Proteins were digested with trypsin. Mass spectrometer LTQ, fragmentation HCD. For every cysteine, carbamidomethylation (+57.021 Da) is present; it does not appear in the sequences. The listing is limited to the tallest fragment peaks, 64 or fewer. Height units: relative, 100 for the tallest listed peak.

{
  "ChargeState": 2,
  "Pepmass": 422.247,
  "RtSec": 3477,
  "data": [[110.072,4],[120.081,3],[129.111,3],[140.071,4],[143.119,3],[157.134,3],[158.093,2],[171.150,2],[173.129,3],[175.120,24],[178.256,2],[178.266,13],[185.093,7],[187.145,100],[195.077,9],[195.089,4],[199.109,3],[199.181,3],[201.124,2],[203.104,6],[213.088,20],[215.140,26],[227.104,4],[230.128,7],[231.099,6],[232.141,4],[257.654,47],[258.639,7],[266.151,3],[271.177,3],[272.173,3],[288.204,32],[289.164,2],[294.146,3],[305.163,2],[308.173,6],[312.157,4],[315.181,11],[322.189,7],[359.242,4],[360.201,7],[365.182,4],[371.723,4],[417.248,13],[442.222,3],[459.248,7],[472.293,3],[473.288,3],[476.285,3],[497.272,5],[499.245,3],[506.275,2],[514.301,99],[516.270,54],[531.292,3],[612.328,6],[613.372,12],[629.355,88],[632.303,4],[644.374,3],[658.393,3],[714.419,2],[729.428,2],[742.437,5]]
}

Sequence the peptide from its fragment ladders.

With a charge of 2+, the precursor at m/z 422.247 amounts to 842.479 Da as a neutral molecule.

From a start of water plus a proton (19.018), the y ions read from the C-terminal end:
y1 175.120: +156.102 = R
y2 322.189: +147.069 = F
y3 459.248: +137.059 = H
y4 516.270: +57.022 = G
y5 629.355: +113.085 = L/I
y6 742.437: +113.082 = L/I
MH+ minus the last y ion: 101.05 = T

So the match is TLLGHFR, and its mass works out to 842.476 Da. The mass differences alone cannot distinguish L from I.

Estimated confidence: 0.99
Fragment annotation: imm. H = 110.072 | imm. F = 120.081 | y1-NH3 = 158.093 | y1 = 175.120 | a2 = 187.145 | internal-GH = 195.089 | b2 = 215.140 | y4++ = 258.639 | y2-NH3 = 305.163 | internal-LGH = 308.173 | y5++ = 315.181 | y2 = 322.189 | y6++ = 371.723 | y3-NH3 = 442.222 | y3 = 459.248 | y4-NH3 = 499.245 | y4 = 516.270 | y5-NH3 = 612.328 | y5 = 629.355 | y6 = 742.437
Another precursor seems to contribute: ETVPELR (2+, m/z 422.23): b2 = 231.099 | y2 = 288.204 | y3 = 417.248 | y4 = 514.301 | y5 = 613.372 | y6 = 714.419